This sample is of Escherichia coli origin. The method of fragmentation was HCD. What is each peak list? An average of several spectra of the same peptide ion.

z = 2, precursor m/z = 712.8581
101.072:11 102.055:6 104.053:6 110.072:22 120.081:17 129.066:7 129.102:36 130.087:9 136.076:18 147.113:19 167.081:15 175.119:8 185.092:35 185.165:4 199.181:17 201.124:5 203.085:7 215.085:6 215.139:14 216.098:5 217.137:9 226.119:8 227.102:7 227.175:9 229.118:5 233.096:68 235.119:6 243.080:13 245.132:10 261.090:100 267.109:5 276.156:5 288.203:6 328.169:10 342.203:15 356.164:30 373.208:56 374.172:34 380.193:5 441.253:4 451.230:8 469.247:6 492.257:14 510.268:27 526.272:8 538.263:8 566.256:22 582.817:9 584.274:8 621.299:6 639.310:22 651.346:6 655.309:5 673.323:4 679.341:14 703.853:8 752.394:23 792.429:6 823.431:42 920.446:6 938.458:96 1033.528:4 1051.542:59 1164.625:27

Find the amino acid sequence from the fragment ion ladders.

Precursor m/z 712.8581, charge 2+, neutral mass 1423.702 Da.

Take water plus a proton (19.018) as the start and read the y series from the C-terminus:
y1 147.113: +128.095 = K
y2 276.156: +129.043 = E
y3 373.208: +97.052 = P
y4 510.268: +137.060 = H
y5 639.310: +129.042 = E
y6 752.394: +113.084 = L/I
y7 823.431: +71.037 = A
y8 938.458: +115.027 = D
y9 1051.542: +113.084 = L/I
y10 1164.625: +113.083 = L/I
Subtracting the last y ion from MH+: 260.08 = a gap, perhaps E + M

From the N-terminus, the b series, with one proton (1.007) as its origin:
b2 261.090: +260.083 = a gap, perhaps E + M
b3 374.172: +113.082 = L/I
b(n) 673.323: +299.151 = a gap, perhaps L/I + W

Together the steps give <260.083>LLDALEHPEK, with each open stretch written as its mass. Any L could be I.

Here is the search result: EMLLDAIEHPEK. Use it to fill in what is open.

The gap of 260.083 is EM, calculated 260.083.
Total: 1423.702 Da calculated, 1423.702 Da from the precursor.

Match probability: 99%
Matched peaks: 102.06: a1, 104.05: Imm-M, 110.07: Imm-H, 129.10: y1-H2O, 130.09: y1-NH3, 147.11: y1, 199.18: int(LL-CO), 201.12: int(LD-CO), 217.14: int(ML-CO), 227.10: int(PE), 227.18: int(LL), 229.12: int(LD), 233.10: a2, 235.12: int(HP), 243.08: b2-H2O, 245.13: int(ML), 261.09: b2, 267.11: int(EH), 276.16: y2, 342.20: int(LLD), 356.16: b3-H2O, 373.21: y3, 374.17: b3, 380.19: int(IEH), 451.23: int(AIEH), 469.25: b4-H2O, 492.26: y4-H2O, 510.27: y4, 526.27: y9^2+, 582.82: y10^2+, 584.27: b5-H2O, 621.30: y5-H2O, 639.31: y5, 655.31: b6-H2O, 673.32: b6, 703.85: parent-H2O^2+, 752.39: y6, 823.43: y7, 920.45: y8-H2O, 938.46: y8, 1033.53: y9-H2O, 1051.54: y9, 1164.63: y10